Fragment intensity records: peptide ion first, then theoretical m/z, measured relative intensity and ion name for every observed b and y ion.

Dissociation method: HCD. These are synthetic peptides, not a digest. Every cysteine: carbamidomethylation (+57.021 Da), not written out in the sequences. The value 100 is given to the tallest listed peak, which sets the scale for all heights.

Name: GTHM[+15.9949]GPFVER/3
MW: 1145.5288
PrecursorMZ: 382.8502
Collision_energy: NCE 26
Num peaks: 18
159.076 1 b2
175.119 16 y1
202.119 6 y3^2
250.600 4 b5^2
296.135 3 b3
299.126 15 b6^2
304.162 43 y2
324.179 9 y5^2
372.660 5 b7^2
403.230 100 y3
443.171 5 b4
494.737 4 y8^2
500.192 34 b5
550.298 65 y4
597.245 3 b6
647.351 6 y5
704.373 3 y6
744.313 13 b7

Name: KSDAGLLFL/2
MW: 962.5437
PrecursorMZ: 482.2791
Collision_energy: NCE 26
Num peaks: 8
132.102 29 y1
279.170 41 y2
343.198 2 b7^2
402.198 1 b4
459.220 2 b5
572.304 26 b6
685.388 100 b7
832.456 46 b8

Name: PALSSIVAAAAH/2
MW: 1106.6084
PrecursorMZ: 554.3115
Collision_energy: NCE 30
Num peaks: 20
156.077 46 y1
169.097 100 b2
227.114 21 y2
282.181 39 b3
298.151 15 y3
369.188 10 y4
369.213 11 b4
370.208 5 y8^2
440.225 28 y5
456.245 10 b5
539.294 35 y6
569.329 7 b6
652.378 16 y7
668.398 6 b7
739.410 28 y8
810.472 4 b9
826.442 56 y9
881.509 2 b10
939.526 43 y10
1010.563 20 y11

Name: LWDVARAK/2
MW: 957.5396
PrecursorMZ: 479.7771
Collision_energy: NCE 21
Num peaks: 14
147.113 4 y1
218.150 2 y2
300.171 45 b2
330.195 2 y6^2
374.251 2 y3
415.198 18 b3
423.235 31 y7^2
445.288 15 y4
514.266 3 b4
544.357 17 y5
659.383 100 y6
741.404 2 b6
812.441 3 b7
845.463 9 y7

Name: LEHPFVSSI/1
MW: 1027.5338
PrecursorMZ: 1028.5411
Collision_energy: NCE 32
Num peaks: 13
219.134 6 y2
306.166 4 y3
380.193 100 b3
405.234 4 y4
477.246 5 b4
552.303 3 y5
624.314 35 b5
649.356 65 y6
723.382 37 b6
786.414 18 y7
810.414 10 b7
897.446 5 b8
915.457 5 y8

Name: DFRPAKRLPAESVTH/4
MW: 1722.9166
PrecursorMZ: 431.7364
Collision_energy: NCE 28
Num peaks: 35
156.077 100 y1
178.600 4 y3^2
210.106 4 b3^2
222.116 20 y4^2
257.124 81 y2
263.103 3 b2
286.637 1 y5^2
291.168 1 b7^3
294.150 3 b5^2
328.863 4 b8^3
356.193 32 y3
361.214 6 b9^3
370.682 2 y7^2
384.893 28 b10^3
403.563 3 y11^3
427.907 43 b11^3
435.914 10 y12^3
436.248 14 b7^2
443.225 97 y4
456.918 12 b12^3
487.948 34 y13^3
492.791 11 b8^2
505.275 4 y9^2
523.623 5 b14^3
536.970 25 y14^3
569.322 8 y10^2
572.267 28 y5
576.835 74 b10^2
587.294 3 b5
604.841 5 y11^2
641.357 42 b11^2
643.305 5 y6
653.367 3 y12^2
684.873 17 b12^2
734.407 10 b13^2

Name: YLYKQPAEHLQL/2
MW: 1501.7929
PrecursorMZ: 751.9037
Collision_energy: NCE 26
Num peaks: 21
260.160 19 y2
277.155 47 b2
373.245 7 y3
440.218 20 b3
510.303 15 y4
532.298 9 y9^2
565.785 51 b9^2
568.313 12 b4
613.830 47 y10^2
622.327 38 b10^2
639.346 8 y5
670.372 9 y11^2
686.356 81 b11^2
696.372 53 b5
807.436 100 y7
935.495 18 y8
993.504 16 b8
1063.589 23 y9
1130.563 26 b9
1226.653 33 y10
1243.647 33 b10

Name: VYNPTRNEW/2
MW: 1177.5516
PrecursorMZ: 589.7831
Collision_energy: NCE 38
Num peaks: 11
205.097 7 y1
263.139 24 b2
377.182 3 b3
401.696 10 y6^2
604.284 6 y4
705.331 12 y5
802.384 100 y6
845.426 2 b7
916.427 59 y7
974.469 2 b8
1079.490 15 y8